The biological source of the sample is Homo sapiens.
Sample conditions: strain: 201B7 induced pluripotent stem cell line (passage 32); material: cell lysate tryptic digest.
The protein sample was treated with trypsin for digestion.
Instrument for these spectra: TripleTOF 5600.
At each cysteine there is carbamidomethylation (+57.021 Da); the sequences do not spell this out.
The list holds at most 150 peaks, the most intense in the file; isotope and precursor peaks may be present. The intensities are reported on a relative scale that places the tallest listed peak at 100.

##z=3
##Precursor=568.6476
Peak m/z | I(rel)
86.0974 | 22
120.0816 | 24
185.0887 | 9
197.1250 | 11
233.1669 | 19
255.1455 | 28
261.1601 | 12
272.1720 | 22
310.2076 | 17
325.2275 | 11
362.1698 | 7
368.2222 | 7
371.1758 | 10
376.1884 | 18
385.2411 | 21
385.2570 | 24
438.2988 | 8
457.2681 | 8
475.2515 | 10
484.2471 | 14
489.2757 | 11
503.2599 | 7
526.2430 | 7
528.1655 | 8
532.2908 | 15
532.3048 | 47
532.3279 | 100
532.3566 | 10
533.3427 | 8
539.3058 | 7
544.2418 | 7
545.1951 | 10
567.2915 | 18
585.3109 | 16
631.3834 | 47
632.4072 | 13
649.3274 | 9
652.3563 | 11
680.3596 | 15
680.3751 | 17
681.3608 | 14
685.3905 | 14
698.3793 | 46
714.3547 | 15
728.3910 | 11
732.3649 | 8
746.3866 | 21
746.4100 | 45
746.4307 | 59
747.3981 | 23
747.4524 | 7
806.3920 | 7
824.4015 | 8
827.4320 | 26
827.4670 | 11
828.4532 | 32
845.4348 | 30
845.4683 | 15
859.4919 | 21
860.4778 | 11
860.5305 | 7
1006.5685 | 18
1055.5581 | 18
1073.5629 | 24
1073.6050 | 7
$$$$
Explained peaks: 532.3279 = y4; 631.3834 = y5; 698.3793 = b6; 746.4100 = y6; 255.1455 = y2-17; 827.4320 = b7-18; 1073.5629 = b9; 120.0816 = F immonium; 385.2570 = y3; 86.0974 = L/I immonium; 272.1720 = y2; 859.4919 = y7; 376.1884 = internal FLD; 1006.5685 = y8; 1055.5581 = b9-18; 680.3751 = b6-18; 585.3109 = b5; 845.4683 = b7; 685.3905 = internal PVIFLD; 261.1601 = internal IF; 371.1758 = b3-18; 475.2515 = internal FLDV; 362.1698 = internal DVF; 368.2222 = y3-17
Candidate peptides:
1. EMKPVIFLDVFLPR 0.99
Mass error: -15.9 ppm | Intensity explained: 50% | Bond coverage: 8 of 13 | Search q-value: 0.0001 | Taxon: Homo sapiens